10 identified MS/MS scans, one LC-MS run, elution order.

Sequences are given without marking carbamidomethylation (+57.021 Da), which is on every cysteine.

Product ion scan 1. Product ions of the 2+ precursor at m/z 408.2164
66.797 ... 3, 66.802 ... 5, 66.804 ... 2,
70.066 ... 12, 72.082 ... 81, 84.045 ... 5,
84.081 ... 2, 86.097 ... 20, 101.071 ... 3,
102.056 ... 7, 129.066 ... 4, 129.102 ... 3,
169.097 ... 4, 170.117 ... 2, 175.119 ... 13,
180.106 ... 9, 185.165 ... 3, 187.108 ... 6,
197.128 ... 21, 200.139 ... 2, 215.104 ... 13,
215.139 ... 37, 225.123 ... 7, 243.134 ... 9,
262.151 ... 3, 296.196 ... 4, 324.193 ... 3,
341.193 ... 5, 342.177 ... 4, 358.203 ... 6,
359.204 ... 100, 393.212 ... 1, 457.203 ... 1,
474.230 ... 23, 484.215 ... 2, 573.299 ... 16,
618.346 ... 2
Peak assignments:
y1 +R: 175.119
y2 +S: 262.151
y3 +P: 359.204
y4 +D: 474.230
y5 +V: 573.299
b2 +EL: 243.134
y3-H2O: 341.193
y3-NH3: 342.177
y4-NH3: 457.203
b2-H2O: 225.123
b3-H2O: 324.193
a1: 102.056
a2: 215.139
int VD-CO: 187.108
int VD: 215.104
imm. P: 70.066
imm. V: 72.082
imm. E-H2O: 84.045
imm. L/I: 86.097
Assignment: ELVDPSR, probability 99%
Matched intensity: 82%; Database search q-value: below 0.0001; Protein match: Cell surface protein (MXAN_4442, Q1D410)

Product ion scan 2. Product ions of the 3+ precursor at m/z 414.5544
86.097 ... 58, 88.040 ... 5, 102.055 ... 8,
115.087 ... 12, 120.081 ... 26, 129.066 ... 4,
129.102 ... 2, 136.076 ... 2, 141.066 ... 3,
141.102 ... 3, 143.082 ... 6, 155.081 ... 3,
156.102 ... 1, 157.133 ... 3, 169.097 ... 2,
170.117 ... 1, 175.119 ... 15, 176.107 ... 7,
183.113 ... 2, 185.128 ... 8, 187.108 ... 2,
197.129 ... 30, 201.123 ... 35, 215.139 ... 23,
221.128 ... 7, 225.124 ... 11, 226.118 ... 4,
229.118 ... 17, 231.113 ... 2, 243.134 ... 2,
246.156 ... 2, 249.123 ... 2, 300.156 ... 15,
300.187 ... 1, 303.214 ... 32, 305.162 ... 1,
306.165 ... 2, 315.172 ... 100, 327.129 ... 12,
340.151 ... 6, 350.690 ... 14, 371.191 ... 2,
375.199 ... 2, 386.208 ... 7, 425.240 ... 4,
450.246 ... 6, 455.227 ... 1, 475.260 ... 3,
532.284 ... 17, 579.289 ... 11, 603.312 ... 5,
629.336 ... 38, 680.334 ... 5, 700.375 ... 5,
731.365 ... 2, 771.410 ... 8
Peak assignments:
y1 +R: 175.119
y2 +K: 303.214
y4 +GD: 475.260
y5 +G: 532.284
y6 +P: 629.336
y6++: 315.172
y7 +A: 700.375
y7++: 350.690
y8 +A: 771.410
y8++: 386.208
b2 +EL: 243.134
y6-H2O++: 306.165
b2-H2O: 225.124
b3-H2O: 340.151
a1: 102.055
a2: 215.139
int AA-CO: 115.087
int AP-CO: 141.102
int AA: 143.082
int PG: 155.081
int IA-CO: 157.133
int AP: 169.097
int IA: 185.128
int LD-CO: 201.123
int APG: 226.118
int LD: 229.118
int DIA: 300.156
int PGGD: 327.129
int DIAA: 371.191
int PGGDK: 455.227
imm. L/I: 86.097
imm. D: 88.040
Assignment: ELDIAAPGGDKR, probability 99%
Matched intensity: 78%; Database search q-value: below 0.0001; Protein match: Peptidase, S8A (Subtilisin) subfamily (MXAN_3285, Q1D789)

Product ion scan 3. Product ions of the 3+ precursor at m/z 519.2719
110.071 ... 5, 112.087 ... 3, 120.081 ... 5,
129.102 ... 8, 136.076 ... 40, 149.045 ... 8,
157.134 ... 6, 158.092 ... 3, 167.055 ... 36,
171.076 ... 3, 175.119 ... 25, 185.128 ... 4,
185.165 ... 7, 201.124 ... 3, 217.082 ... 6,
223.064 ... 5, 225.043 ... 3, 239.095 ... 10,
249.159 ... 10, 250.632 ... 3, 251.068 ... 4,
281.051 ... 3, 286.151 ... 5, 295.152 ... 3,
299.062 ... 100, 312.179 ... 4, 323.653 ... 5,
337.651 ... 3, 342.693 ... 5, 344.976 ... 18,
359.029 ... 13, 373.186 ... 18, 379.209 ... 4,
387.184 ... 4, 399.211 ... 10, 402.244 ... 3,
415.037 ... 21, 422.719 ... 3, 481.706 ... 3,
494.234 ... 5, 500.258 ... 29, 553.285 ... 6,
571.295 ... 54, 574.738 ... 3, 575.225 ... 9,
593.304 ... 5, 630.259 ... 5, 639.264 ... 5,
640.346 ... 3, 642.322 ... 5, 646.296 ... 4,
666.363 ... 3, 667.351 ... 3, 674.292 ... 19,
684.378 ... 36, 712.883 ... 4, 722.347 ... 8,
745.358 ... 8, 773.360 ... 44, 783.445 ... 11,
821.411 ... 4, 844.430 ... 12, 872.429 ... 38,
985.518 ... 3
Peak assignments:
y1 +R: 175.119
y2 +H: 312.179
y3 +S: 399.211
y4 +T: 500.258
y4++: 250.632
y5 +A: 571.295
y5++: 286.151
y6 +I: 684.378
y6++: 342.693
y7 +V: 783.445
y13++: 712.883
b5: 575.225
b6 +V: 674.292
b6++: 337.651
b7 +V: 773.360
b7++: 387.184
b8 +V: 872.429
b9 +I: 985.518
y1-NH3: 158.092
y2-NH3: 295.152
y5-H2O: 553.285
y6-H2O: 666.363
y6-NH3: 667.351
a6: 646.296
a8: 844.430
int IA-CO: 157.134
int IA: 185.128
imm. H: 110.071
imm. R-NH3: 112.087
Assignment: MGDRDVVVIATSHR, probability 99%
Matched intensity: 48%; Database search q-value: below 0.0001; Protein match: Uncharacterized protein (MXAN_4466, Q1D3Y6)

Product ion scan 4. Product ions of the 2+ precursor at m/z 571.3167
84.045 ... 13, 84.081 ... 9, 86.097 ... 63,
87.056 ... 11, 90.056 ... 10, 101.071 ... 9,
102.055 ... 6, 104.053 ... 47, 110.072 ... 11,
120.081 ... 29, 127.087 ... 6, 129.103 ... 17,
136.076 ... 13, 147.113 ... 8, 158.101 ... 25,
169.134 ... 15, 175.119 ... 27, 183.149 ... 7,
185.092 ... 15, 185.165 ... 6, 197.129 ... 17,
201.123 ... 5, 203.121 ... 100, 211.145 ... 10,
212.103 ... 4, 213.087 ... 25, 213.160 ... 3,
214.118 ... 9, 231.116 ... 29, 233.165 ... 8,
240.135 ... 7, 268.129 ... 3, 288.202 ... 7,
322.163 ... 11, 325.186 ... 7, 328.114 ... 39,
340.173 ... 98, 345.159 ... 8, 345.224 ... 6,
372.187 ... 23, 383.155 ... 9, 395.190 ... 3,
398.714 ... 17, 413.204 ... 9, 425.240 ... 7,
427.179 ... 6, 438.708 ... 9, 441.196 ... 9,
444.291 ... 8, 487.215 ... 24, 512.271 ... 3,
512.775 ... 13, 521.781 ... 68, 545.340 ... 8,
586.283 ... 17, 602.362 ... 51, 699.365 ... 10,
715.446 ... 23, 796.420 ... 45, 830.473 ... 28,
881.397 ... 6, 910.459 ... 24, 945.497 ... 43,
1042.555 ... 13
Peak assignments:
y1 +R: 175.119
y2 +L: 288.202
y4 +GV: 444.291
y5 +T: 545.340
y6 +G: 602.362
y7 +L: 715.446
y8 +D: 830.473
y9 +D: 945.497
y10 +P: 1042.555
y10++: 521.781
b2 +VP: 197.129
b4 +DD: 427.179
y10-H2O++: 512.775
a2: 169.134
int PDD: 328.114
int PDDL: 441.196
imm. L/I: 86.097
Assignment: VPDDLGTGVLR, probability 99%
Matched intensity: 36%; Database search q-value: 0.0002; Protein match: Alpha-2-macroglobulin (MXAN_0585, Q1DES0)

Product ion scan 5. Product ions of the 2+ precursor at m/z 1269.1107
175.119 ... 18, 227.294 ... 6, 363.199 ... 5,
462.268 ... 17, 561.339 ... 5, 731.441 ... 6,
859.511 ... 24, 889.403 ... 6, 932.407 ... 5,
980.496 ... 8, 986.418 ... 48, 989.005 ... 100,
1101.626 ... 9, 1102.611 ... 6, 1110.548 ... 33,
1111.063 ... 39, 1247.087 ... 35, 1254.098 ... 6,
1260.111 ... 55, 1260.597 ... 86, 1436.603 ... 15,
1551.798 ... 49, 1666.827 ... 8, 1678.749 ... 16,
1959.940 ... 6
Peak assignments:
y1 +R: 175.119
y3 +ST: 363.199
y4 +V: 462.268
y5 +V: 561.339
y7 +GI: 731.441
y10 +LEQ: 1101.626
y14: 1551.798
y15 +D: 1666.827
y18++ +PGR: 989.005
y20++ +NE: 1110.548
b9: 986.418
b13: 1436.603
b17++: 932.407
y18-NH3++: 980.496
parent-H2O++: 1260.111
parent-NH3++: 1260.597
Assignment: STENEPGRDYGTELEQGIVVSTR, probability 99%
Matched intensity: 76%; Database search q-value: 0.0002; Protein match: OmpA domain protein (MXAN_6246, Q1CYZ8)

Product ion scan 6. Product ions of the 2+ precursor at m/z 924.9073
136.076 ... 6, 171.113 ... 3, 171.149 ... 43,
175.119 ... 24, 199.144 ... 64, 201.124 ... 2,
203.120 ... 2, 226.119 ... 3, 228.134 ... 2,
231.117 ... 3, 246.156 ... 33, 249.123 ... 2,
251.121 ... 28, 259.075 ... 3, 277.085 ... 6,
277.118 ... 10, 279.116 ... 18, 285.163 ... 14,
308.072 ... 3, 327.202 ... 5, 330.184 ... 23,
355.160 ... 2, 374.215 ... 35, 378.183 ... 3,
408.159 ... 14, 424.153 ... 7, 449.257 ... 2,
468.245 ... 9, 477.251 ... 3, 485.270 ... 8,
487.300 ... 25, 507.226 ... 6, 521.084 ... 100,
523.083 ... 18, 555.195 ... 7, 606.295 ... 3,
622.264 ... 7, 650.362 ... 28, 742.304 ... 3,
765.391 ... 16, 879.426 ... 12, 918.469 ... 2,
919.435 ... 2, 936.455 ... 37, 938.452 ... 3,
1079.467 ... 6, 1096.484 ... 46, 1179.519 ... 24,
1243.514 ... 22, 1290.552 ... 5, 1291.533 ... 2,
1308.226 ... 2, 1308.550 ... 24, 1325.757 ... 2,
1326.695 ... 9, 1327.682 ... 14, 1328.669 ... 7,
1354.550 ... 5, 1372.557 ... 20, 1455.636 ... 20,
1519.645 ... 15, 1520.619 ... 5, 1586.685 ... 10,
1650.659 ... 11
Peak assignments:
y1 +R: 175.119
y2 +A: 246.156
y3 +Q: 374.215
y4 +L: 487.300
y5 +Y: 650.362
y6 +D: 765.391
y7 +N: 879.426
y8 +G: 936.455
y9 +C: 1096.484
y10 +M(+15.99): 1243.514
y10++: 622.264
y11 +E: 1372.557
y12 +F: 1519.645
y13 +M: 1650.659
b2 +VV: 199.144
b3 +M: 330.184
b4 +F: 477.251
b5 +E: 606.295
y8-NH3: 919.435
y9-NH3: 1079.467
y10-CH4SO: 1179.519
y11-H2O: 1354.550
y12-CH4SO: 1455.636
a2: 171.149
a4: 449.257
int VM-CO: 203.120
int VM: 231.117
int FE-CO: 249.123
int MF-CO: 251.121
int EM(+15.99)-H2O: 259.075
int EM(+15.99): 277.085
int FE: 277.118
int MF: 279.116
int M(+15.99)C: 308.072
int VMF: 378.183
int MFE: 408.159
int FEM(+15.99): 424.153
int VMFE: 507.226
int MFEM(+15.99): 555.195
imm. Y: 136.076
Assignment: VVMFEM(+15.99)CGNDYLQAR, probability 99%
Matched intensity: 72%; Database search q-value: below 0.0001; Protein match: SGNH/GDSL hydrolase family protein (MXAN_0133, Q1DG08)

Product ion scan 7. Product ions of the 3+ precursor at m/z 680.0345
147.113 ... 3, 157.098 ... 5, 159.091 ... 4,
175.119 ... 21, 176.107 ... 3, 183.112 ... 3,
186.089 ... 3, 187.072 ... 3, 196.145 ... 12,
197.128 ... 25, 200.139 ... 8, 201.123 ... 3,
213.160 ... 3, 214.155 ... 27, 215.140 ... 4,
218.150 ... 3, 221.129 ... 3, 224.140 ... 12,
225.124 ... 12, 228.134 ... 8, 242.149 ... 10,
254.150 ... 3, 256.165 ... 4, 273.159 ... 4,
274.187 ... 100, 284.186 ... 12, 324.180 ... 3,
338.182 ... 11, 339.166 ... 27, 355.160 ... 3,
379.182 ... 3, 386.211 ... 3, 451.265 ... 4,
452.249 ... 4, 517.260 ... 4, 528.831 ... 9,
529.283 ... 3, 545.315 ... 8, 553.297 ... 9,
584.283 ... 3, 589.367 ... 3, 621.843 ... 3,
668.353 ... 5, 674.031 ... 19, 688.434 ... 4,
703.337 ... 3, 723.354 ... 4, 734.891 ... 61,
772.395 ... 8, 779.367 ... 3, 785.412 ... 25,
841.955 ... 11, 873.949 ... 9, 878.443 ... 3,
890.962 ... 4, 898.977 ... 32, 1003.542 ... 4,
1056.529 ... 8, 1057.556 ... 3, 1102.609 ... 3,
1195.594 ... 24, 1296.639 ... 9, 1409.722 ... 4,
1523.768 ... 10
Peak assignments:
y1 +R: 175.119
y2 +V: 274.187
y4 +RD: 545.315
y4++: 273.159
y10++: 621.843
y12++ +PE: 734.891
y13++ +T: 785.412
y14++ +L: 841.955
y15++ +N: 898.977
b2 +QL: 242.149
b2-H2O: 224.140
b2-NH3: 225.124
b3-H2O: 338.182
b3-NH3: 339.166
b4-H2O: 451.265
b4-NH3: 452.249
b5-NH3: 553.297
b15-H2O++: 873.949
a2: 214.155
parent-H2O+++: 674.031
int LT-H2O: 197.128
int LN-CO: 200.139
int VL: 213.160
int LT: 215.140
int LN: 228.134
int PEQ: 355.160
Assignment: QLNLTPEQLEVLDRDVR, probability 99%
Matched intensity: 71%; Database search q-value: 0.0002

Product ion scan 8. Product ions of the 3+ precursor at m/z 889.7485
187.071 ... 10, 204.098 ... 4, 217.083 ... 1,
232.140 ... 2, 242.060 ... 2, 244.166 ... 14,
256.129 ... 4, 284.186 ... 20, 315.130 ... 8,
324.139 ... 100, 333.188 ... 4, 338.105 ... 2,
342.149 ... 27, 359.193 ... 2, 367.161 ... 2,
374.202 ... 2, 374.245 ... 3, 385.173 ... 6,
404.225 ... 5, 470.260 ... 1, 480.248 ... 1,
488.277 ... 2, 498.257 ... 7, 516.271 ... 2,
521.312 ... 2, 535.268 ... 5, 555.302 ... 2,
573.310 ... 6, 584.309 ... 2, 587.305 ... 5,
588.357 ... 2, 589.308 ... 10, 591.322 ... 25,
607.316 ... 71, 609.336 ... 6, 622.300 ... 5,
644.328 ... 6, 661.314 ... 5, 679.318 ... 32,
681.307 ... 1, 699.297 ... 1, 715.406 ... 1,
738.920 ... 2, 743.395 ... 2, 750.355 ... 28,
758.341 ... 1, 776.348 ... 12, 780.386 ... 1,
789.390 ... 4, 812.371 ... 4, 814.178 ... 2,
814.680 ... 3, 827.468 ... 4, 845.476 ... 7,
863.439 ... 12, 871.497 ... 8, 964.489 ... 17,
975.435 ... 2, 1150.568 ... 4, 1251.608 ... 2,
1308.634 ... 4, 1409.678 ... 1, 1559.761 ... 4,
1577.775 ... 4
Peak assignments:
y2 +GR: 232.140
y3 +T: 333.188
y4 +A: 404.225
y5 +M: 535.268
y6 +S: 622.300
y7 +G: 679.318
y8 +A: 750.355
y9 +L: 863.439
y10 +T: 964.489
y11 +W: 1150.568
y12 +T: 1251.608
y13 +G: 1308.634
y14 +T: 1409.678
y16 +PA: 1577.775
y16++: 789.390
b2 +DA: 187.071
b3 +Q: 315.130
b7: 699.297
b8 +L: 812.371
b9 +Y: 975.435
y7-H2O: 661.314
y16-H2O: 1559.761
y16-H2O++: 780.386
int PAS: 256.129
int PASE: 385.173
int PASEL: 498.257
Assignment: DAQPASELYDPATGTWTLAGSMATGR, probability 99%
Matched intensity: 33%; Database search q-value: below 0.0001; Protein match: Kelch motif/HYR domain protein (MXAN_6245, Q1CYZ9)

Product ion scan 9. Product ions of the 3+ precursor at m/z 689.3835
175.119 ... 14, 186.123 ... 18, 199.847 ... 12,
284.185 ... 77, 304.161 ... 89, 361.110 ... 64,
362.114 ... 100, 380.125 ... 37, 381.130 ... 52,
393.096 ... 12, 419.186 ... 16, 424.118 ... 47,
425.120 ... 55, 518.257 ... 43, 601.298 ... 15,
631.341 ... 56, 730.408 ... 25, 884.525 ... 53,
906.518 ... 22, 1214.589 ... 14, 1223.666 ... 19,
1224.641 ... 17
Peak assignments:
y1 +R: 175.119
y2 +E: 304.161
y3 +D: 419.186
y4 +V: 518.257
y5 +L: 631.341
y6 +V: 730.408
b9: 906.518
b12 +TTD: 1223.666
Assignment: LPTLPAELATTDLVLVDER, probability 90%
Matched intensity: 33%; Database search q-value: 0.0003; Protein match: Lipoprotein (MXAN_2270, Q1DA32)

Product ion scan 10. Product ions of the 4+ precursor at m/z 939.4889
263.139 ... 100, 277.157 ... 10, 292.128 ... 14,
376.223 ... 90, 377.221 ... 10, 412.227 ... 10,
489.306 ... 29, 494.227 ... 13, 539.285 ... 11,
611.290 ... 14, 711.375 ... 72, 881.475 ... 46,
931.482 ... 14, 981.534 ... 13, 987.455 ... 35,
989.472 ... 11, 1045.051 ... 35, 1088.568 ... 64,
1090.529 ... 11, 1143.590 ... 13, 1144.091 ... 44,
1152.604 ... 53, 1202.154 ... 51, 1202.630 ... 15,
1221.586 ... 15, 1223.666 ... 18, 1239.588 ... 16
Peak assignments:
y4: 412.227
y7 +GLE: 711.375
y9 +GI: 881.475
y13: 1223.666
y19++: 931.482
y22++ +GAV: 1045.051
y23++ +S: 1088.568
y24++ +Q: 1152.604
y25++ +V: 1202.154
b2 +VY: 263.139
b3 +L: 376.223
b4 +L: 489.306
b10: 1239.588
y24-H2O++: 1143.590
y24-NH3++: 1144.091
b10-H2O: 1221.586
int YQ: 292.128
Assignment: VYLLYQDENTLVQSGAVEASHTLGTALGIGLEGHAK, probability 90%
Matched intensity: 83%; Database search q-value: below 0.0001; Protein match: Uncharacterized protein (MXAN_1242, Q1DCX2)

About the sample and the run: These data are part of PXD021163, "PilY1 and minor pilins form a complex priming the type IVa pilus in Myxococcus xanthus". Biological source: Myxococcus xanthus DK 1622. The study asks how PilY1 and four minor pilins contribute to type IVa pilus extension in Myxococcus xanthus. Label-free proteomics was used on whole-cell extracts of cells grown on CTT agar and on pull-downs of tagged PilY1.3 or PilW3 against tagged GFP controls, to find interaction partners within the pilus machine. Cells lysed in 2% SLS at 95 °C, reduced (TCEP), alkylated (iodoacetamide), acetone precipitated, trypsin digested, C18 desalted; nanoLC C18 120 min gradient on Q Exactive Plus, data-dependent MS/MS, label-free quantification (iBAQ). Experimental condition: strain: DK1622 derivative. The protease here was trypsin.